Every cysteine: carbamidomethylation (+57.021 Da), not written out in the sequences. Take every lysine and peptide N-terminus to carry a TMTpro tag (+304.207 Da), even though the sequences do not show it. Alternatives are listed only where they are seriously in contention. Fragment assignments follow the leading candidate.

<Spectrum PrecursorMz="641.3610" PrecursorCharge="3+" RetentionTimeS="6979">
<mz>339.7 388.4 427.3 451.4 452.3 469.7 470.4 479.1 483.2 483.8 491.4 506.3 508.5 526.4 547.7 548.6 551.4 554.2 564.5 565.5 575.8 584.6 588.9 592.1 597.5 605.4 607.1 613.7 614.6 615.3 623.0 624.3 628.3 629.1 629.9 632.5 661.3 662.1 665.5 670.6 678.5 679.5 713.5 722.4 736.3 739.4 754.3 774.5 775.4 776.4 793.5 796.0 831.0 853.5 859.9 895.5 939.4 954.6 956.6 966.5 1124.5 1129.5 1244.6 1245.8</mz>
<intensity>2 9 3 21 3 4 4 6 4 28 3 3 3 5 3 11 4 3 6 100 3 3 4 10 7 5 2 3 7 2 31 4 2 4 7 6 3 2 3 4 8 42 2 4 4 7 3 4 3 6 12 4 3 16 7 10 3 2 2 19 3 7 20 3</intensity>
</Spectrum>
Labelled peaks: 451.4 y1 | 678.5 y3 | 793.5 y4 | 956.6 y5 | 491.4 b1 | 739.4 b3 | 853.5 b4 | 966.5 b5 | 483.8 b5^2 | 1129.5 b6 | 1244.6 b7 | 623.0 b7^2 | 679.5 b8^2 | 565.5 y2 or b6^2 | 592.1 b2 or y7^2 | 452.3 y1 iso1 | 1245.8 b7 iso1
Candidates:
* WTFNLYDINK - 99%
Monoisotopic mass: 1921.0595 Da | Cleavages seen: 8 of 9 | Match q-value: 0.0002 | Species: Mus musculus | Precursor neutral mass: 1921.061 Da | Stretches of unproven order: T2-F3

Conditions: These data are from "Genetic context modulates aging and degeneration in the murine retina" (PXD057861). Sampled organism(s): Mus musculus. Recorded for this sample: material: retina; mixed conditions: nine mouse strains at 4, 12 and 18 months, both sexes, plus pooled carrier channel. Digestion enzyme: trypsin. Instrument: Orbitrap Eclipse, CID. Fragment masses are of low resolution, good to about 0.5 m/z.